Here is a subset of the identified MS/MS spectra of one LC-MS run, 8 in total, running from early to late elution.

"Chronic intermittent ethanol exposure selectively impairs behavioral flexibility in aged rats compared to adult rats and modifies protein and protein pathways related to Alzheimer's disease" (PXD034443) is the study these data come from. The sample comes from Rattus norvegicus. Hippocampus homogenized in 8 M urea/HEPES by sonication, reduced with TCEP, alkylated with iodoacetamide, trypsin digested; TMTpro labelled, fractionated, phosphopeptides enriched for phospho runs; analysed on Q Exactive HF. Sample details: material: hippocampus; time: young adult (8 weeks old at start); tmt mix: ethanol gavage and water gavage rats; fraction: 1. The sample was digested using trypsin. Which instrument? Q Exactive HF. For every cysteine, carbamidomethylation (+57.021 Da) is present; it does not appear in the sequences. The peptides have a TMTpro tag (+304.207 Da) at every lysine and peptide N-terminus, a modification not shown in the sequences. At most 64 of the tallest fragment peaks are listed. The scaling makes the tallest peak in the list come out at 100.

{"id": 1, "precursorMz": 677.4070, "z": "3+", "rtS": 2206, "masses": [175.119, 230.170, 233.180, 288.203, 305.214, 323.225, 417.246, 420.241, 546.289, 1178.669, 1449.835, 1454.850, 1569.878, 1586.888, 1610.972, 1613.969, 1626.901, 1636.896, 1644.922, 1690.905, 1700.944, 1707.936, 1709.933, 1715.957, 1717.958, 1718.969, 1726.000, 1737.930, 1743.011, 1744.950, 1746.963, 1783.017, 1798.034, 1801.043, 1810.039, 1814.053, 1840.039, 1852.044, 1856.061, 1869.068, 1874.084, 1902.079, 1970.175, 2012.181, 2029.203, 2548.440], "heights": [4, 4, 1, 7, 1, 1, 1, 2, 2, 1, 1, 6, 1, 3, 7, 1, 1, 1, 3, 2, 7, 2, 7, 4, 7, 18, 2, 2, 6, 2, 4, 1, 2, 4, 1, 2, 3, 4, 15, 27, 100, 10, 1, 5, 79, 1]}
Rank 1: DKAKEEELR (90%)
Molecular formula: C70[13C]21H155N17[15N]6O27; Stretches of unproven order: A3-E5
Assignments:
  175.119 y1
  288.203 y2
  417.246 y3
  546.289 y4
  1178.669 y7
  1610.972 y8
  420.241 b1
  1613.969 b6
  1743.011 b7
  305.214 whole tag

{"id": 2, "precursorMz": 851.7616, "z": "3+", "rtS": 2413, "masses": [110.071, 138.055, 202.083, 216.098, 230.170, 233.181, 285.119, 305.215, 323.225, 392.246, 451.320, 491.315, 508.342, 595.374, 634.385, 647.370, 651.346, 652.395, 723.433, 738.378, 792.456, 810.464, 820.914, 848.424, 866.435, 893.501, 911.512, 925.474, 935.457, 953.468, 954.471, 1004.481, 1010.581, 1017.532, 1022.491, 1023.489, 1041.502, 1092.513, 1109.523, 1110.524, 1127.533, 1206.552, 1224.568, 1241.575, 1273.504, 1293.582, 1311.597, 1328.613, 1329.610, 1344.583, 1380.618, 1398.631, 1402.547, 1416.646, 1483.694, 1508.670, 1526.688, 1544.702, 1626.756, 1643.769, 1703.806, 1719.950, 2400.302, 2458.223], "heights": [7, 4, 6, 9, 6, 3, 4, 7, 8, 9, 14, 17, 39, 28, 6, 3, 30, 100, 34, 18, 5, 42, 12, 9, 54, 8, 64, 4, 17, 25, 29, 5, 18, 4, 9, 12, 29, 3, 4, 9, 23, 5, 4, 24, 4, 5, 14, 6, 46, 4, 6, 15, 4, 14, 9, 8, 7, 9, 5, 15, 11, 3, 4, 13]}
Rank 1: SVCSQSSSNSSQVTSAGSGK (99%)
Molecular formula: C89[13C]14H175N27[15N]4O41S; Organism: Rattus norvegicus; Stretches of unproven order: S11-Q12
Assignments:
  451.320 y1
  508.342 y2
  595.374 y3
  652.395 y4
  723.433 y5
  810.464 y6
  911.512 y7
  1010.581 y8
  392.246 b1
  491.315 b2
  651.346 b3
  738.378 b4
  866.435 b5
  953.468 b6
  1127.533 b8
  1241.575 b9
  1328.613 b10
  634.385 y4-H2O
  792.456 y6-H2O
  893.501 y7-H2O
  848.424 b5-H2O
  935.457 b6-H2O
  1022.491 b7-H2O
  1109.523 b8-H2O
  925.474 a6
  202.083 internal-SN
  216.098 internal-SQ
  305.215 whole tag
  954.471 b6 isotope

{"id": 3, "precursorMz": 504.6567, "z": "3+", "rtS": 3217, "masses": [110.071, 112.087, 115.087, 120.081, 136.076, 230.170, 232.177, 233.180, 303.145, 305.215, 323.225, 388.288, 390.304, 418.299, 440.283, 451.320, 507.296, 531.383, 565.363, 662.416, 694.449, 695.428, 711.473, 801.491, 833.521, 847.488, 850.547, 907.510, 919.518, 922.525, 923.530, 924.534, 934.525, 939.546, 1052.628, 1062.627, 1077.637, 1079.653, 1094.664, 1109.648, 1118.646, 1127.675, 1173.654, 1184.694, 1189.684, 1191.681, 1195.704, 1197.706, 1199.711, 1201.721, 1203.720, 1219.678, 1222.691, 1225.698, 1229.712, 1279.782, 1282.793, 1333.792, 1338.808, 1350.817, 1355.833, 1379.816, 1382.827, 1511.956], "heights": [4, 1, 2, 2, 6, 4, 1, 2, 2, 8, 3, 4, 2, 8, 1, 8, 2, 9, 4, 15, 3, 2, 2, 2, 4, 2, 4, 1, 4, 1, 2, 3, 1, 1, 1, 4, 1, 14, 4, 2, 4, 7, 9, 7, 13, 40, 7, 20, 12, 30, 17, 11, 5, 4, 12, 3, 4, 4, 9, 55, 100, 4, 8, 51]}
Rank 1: LLYRPNK (90%)
Molecular formula: C58[13C]14H120N14[15N]4O16; Organism: Rattus norvegicus; Stretches of unproven order: none
Assignments:
  451.320 y1
  565.363 y2
  662.416 y3
  1094.664 y6
  418.299 b1
  531.383 b2
  694.449 b3
  850.547 b4
  801.491 y4-NH3
  1077.637 y6-NH3
  833.521 b4-NH3
  390.304 a1
  1511.956 precursor
  112.087 immonium R-NH3
  136.076 immonium Y
  305.215 whole tag

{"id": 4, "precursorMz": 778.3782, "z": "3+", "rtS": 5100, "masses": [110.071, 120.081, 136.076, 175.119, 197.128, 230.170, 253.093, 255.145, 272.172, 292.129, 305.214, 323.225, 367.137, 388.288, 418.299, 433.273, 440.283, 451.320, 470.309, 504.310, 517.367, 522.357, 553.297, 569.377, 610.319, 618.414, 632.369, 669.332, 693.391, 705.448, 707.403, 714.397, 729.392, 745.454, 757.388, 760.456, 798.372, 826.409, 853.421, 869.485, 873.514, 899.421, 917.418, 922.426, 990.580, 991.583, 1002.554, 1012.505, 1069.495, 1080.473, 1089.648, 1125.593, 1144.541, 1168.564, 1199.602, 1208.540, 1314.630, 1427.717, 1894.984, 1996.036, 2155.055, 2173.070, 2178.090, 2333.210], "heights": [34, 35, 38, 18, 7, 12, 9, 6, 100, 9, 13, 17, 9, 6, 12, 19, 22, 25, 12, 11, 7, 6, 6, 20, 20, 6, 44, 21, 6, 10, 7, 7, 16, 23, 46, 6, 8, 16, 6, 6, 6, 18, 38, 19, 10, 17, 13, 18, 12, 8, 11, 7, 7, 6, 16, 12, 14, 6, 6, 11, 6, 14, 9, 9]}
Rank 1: TM[+15.9949]GFCYQILTEPNADPR (99%)
Molecular formula: C95[13C]7H158N24[15N]2O32S2; Stretches of unproven order: T1-M2, P12-D15
Assignments:
  175.119 y1
  272.172 y2
  669.332 y6
  798.372 y7
  899.421 y8
  1012.505 y9
  1125.593 y10
  553.297 b2
  610.319 b3
  757.388 b4
  917.418 b5
  1080.473 b6
  1208.540 b7
  255.145 y2-NH3
  693.391 b4-CH4SO
  853.421 b5-CH4SO
  1144.541 b7-CH4SO
  729.392 a4
  292.129 internal-YQ
  120.081 immonium F
  136.076 immonium Y
  305.214 whole tag

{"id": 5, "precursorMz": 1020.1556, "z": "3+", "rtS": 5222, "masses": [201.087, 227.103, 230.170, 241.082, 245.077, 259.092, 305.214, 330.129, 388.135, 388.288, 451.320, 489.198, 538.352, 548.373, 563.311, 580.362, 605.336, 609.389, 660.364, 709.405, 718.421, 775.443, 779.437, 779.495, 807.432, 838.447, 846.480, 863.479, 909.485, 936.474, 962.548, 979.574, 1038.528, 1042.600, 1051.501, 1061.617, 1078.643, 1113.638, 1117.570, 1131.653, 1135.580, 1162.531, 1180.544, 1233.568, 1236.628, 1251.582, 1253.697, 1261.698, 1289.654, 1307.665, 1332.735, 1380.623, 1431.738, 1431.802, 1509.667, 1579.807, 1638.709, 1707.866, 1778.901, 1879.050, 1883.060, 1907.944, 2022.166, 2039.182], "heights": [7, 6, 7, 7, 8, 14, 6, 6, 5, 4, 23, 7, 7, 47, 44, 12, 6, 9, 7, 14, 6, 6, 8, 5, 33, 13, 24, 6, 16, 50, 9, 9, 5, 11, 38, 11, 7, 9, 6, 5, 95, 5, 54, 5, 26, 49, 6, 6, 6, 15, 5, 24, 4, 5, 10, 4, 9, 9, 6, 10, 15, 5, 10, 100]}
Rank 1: GSNPFEDEAEEELATPEAEEEK (99%)
Molecular formula: C118[13C]14H202N26[15N]4O52; Organism: Rattus norvegicus; Stretches of unproven order: G1-N3
Assignments:
  451.320 y1
  580.362 y2
  709.405 y3
  838.447 y4
  909.485 y5
  1038.528 y6
  1135.580 y7
  1236.628 y8
  1307.665 y9
  563.311 b3
  660.364 b4
  807.432 b5
  936.474 b6
  1051.501 b7
  1180.544 b8
  1251.582 b9
  1380.623 b10
  1509.667 b11
  1638.709 b12
  1117.570 y7-H2O
  1289.654 y9-H2O
  1162.531 b8-H2O
  1233.568 b9-H2O
  779.437 a5
  201.087 internal-EA
  227.103 internal-PE
  241.082 internal-EE-H2O
  245.077 internal-ED
  259.092 internal-EE
  330.129 internal-EAE
  388.135 internal-EEE
  489.198 internal-PFED
  305.214 whole tag
Probable co-eluting peptide: TLENTVVAEAVASK (2+, m/z 1020.60): y2 538.352, y3 609.389, y5 779.495, b5 863.479, b6 962.548, y7 979.574, b7 1061.617, y8 1078.643, b9 1261.698, b10 1332.735, b11 1431.802

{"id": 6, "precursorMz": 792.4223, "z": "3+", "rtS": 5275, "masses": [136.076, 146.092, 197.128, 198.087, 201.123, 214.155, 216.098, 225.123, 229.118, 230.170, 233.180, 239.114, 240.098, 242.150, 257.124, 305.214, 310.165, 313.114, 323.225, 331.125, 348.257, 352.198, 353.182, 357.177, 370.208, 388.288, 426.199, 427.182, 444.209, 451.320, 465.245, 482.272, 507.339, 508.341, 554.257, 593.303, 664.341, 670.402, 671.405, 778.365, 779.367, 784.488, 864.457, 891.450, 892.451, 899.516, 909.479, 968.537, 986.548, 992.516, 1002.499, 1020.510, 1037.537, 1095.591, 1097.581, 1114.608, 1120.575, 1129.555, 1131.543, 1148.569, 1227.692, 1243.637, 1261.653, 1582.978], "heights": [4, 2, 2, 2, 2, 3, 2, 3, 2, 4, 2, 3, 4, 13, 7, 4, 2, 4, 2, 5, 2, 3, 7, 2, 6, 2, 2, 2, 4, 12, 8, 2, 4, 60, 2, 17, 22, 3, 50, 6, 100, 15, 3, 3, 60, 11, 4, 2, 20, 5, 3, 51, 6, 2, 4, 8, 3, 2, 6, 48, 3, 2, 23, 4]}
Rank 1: CQADLQQLQSDLYGK (99%)
Molecular formula: C90[13C]14H169N23[15N]4O33S; Organism: Rattus norvegicus; Stretches of unproven order: none
Assignments:
  451.320 y1
  508.341 y2
  671.405 y3
  784.488 y4
  899.516 y5
  986.548 y6
  1114.608 y7
  1227.692 y8
  465.245 b1
  593.303 b2
  664.341 b3
  779.367 b4
  892.451 b5
  1020.510 b6
  1148.569 b7
  1261.653 b8
  968.537 y6-H2O
  1097.581 y7-NH3
  1002.499 b6-H2O
  1131.543 b7-NH3
  1243.637 b8-H2O
  864.457 a5
  992.516 a6
  1120.575 a7
  198.087 internal-QS-H2O
  201.123 internal-DL-CO
  214.155 internal-LQ-CO
  216.098 internal-QS
  229.118 internal-DL
  242.150 internal-LQ
  257.124 internal-QQ
  313.114 internal-QSD-H2O
  331.125 internal-QSD
  357.177 internal-DLQ
  370.208 internal-LQQ
  444.209 internal-LQSD
  136.076 immonium Y
  305.214 whole tag

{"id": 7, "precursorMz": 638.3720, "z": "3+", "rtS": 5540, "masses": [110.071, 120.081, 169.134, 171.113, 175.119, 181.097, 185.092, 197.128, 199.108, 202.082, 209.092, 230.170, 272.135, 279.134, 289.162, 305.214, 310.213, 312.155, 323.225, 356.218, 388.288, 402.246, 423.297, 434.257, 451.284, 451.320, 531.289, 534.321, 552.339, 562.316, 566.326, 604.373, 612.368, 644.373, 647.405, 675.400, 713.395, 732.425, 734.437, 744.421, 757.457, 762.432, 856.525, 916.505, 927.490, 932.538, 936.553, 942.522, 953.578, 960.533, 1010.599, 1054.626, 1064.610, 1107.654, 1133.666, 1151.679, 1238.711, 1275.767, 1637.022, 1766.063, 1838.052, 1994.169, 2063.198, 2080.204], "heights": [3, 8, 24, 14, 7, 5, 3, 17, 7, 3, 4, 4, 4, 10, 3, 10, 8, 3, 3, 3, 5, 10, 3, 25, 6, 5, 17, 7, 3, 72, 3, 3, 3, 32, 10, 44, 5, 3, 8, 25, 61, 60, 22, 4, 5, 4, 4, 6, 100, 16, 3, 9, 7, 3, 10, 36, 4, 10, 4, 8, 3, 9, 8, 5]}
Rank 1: EQLSPTPVLLEINR (99%)
Molecular formula: C79[13C]7H146N20[15N]2O26; Stretches of unproven order: none
Assignments:
  175.119 y1
  289.162 y2
  402.246 y3
  531.289 y4
  644.373 y5
  757.457 y6
  856.525 y7
  953.578 y8
  1054.626 y9
  1151.679 y10
  1238.711 y11
  434.257 b1
  562.316 b2
  675.400 b3
  762.432 b4
  960.533 b6
  272.135 y2-NH3
  936.553 y8-NH3
  1133.666 y10-H2O
  744.421 b4-H2O
  942.522 b6-H2O
  534.321 a2
  647.405 a3
  734.437 a4
  932.538 a6
  169.134 internal-PV-CO
  171.113 internal-PT-CO
  181.097 internal-PT-H2O
  185.092 internal-SP
  197.128 internal-PV
  199.108 internal-PT
  310.213 internal-PVL
  356.218 internal-LLE
  423.297 internal-PVLL
  552.339 internal-PVLLE
  305.214 whole tag

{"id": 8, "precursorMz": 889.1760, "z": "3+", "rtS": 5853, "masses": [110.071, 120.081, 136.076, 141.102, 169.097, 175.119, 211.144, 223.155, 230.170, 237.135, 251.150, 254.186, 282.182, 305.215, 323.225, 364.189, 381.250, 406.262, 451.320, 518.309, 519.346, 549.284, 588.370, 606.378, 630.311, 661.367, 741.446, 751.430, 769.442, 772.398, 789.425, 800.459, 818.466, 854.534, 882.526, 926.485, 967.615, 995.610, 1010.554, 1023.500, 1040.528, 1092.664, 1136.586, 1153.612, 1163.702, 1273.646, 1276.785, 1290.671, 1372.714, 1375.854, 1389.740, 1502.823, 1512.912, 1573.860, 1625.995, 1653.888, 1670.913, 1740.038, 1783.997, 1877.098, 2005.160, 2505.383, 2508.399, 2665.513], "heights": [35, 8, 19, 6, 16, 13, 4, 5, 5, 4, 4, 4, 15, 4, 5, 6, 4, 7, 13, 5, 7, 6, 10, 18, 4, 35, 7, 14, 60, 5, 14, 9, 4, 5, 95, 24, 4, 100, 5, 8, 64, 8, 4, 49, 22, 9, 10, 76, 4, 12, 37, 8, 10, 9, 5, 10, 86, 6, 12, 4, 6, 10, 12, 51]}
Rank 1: TLSYLLPAIVHINHQPFLER (99%)
Molecular formula: C119[13C]7H198N30[15N]2O31; Organism: Rattus norvegicus; Stretches of unproven order: P16-E19
Assignments:
  175.119 y1
  661.367 y5
  789.425 y6
  926.485 y7
  1040.528 y8
  1153.612 y9
  1290.671 y10
  1389.740 y11
  1502.823 y12
  1573.860 y13
  1670.913 y14
  1783.997 y15
  406.262 b1
  519.346 b2
  606.378 b3
  769.442 b4
  882.526 b5
  995.610 b6
  1092.664 b7
  1163.702 b8
  1276.785 b9
  1375.854 b10
  1512.912 b11
  1625.995 b12
  1740.038 b13
  1877.098 b14
  2005.160 b15
  772.398 y6-NH3
  1023.500 y8-NH3
  1136.586 y9-NH3
  1273.646 y10-NH3
  1372.714 y11-NH3
  1653.888 y14-NH3
  588.370 b3-H2O
  751.430 b4-H2O
  741.446 a4
  854.534 a5
  967.615 a6
  2665.513 precursor
  141.102 internal-PA-CO
  169.097 internal-PA
  211.144 internal-LP
  223.155 internal-HI-CO
  237.135 internal-VH
  251.150 internal-HI
  282.182 internal-LPA
  364.189 internal-LSY
  381.250 internal-PAIV
  518.309 internal-PAIVH
  110.071 immonium H
  120.081 immonium F
  136.076 immonium Y
  305.215 whole tag